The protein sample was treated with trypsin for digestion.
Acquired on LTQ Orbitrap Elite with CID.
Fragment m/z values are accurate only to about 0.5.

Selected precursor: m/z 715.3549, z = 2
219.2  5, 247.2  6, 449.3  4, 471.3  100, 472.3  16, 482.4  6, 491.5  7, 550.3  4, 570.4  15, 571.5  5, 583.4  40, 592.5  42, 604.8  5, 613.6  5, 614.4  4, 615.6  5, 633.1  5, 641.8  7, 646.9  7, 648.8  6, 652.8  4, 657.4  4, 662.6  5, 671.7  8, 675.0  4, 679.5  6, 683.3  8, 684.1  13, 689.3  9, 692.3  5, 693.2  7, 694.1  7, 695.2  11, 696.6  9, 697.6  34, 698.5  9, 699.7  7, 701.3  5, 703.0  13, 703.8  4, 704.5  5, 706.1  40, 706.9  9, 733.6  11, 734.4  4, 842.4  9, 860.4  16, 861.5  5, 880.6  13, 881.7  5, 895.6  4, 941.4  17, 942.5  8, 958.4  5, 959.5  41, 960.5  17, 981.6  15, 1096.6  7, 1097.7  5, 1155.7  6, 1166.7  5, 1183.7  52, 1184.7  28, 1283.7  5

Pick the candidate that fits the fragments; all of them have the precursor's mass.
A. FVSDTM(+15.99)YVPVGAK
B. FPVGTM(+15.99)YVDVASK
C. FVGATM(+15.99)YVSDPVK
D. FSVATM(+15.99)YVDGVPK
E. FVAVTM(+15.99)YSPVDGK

Answer A: FVSDTM(+15.99)YVPVGAK. b and y ions with a match: 18 for A, 3 for B, 6 for C, 4 for D and 5 for E.

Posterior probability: 0.99
What each peak is: {"219.2": "a2", "247.2": "b2", "449.3": "b4", "471.3": "y5", "472.3": "y5+i", "491.5": "y9(2+)", "550.3": "b5", "570.4": "y6", "571.5": "y6+i", "583.4": "y11-H2O(2+)", "592.5": "y11(2+)", "697.6": "b6", "698.5": "b6+i", "706.1": "precursor-H2O(2+)", "733.6": "y7", "734.4": "y7+i", "842.4": "b7-H2O", "860.4": "b7", "861.5": "b7+i", "880.6": "y8", "881.7": "y8+i", "941.4": "b8-H2O", "942.5": "b8-H2O+i", "959.5": "b8", "960.5": "b8+i", "981.6": "y9", "1096.6": "y10", "1097.7": "y10+i", "1155.7": "b10", "1166.7": "y11-NH3", "1183.7": "y11", "1184.7": "y11+i", "1283.7": "b12"}